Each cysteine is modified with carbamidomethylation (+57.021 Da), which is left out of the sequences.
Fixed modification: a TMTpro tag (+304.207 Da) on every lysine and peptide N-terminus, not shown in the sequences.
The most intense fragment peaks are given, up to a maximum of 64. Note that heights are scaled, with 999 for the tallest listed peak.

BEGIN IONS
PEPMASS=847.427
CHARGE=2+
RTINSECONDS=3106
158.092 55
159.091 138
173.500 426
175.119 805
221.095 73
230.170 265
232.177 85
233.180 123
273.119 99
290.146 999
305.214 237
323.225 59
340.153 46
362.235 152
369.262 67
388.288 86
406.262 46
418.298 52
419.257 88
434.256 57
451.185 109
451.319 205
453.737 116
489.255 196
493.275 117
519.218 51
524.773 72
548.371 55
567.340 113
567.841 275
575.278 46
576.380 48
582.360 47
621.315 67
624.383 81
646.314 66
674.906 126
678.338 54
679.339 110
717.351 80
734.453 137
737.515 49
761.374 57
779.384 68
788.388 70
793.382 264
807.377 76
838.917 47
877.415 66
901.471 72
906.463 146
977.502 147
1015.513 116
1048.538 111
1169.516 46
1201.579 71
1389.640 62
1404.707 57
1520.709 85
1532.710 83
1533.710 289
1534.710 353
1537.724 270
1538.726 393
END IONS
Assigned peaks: 175.119 y1 +R | 290.146 y2 +D | 575.278 y5 +AVD | 646.314 y6 +A | 717.351 y7 +A | 788.388 y8 +A | 901.471 y9 +L | 1015.513 y10 +N | 1201.579 y12 +GE | 362.235 b1 +G | 493.275 b2 +M | 679.339 b4 +GE | 793.382 b5 +N | 906.463 b6 +L | 977.502 b7 +A | 1048.538 b8 +A | 1404.707 b12 | 158.092 y1-17 | 273.119 y2-17 | 838.917 precursor-17(2+) | 305.214 intact tag
Matches:
1. GMGENLAAAAVDDR (99%)
Formula: C63[13C]7H117N19[15N]2O25S
Intensity explained: 42%
Neutral mass: 1692.839 Da
Residues the ladder does not order: G3-E4, A10-D12

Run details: The biological material was derived from Rattus norvegicus. Sample conditions: material: whole brain. The sample was digested using trypsin. The instrument in this experiment was Orbitrap Fusion; ions were fragmented by HCD.